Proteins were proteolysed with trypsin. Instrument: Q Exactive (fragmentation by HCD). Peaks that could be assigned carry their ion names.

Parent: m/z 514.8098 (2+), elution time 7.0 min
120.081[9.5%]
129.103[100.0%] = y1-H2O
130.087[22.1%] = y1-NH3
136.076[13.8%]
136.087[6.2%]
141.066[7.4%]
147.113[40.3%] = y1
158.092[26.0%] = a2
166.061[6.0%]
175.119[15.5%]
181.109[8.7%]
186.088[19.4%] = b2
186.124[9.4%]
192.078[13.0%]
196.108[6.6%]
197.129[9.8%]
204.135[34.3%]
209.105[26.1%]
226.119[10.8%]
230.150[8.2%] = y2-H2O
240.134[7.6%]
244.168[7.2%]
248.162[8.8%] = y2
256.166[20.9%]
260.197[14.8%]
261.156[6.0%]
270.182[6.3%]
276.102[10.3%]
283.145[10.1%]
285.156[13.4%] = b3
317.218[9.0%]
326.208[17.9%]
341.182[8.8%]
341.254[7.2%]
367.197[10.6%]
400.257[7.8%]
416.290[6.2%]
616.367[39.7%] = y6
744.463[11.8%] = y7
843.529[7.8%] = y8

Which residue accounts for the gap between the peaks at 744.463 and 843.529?
The gap comes to 99.066. The residue that fits is valine (V), residue mass 99.068.

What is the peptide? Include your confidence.
#1 NAVKPGITTK: near certain, 99%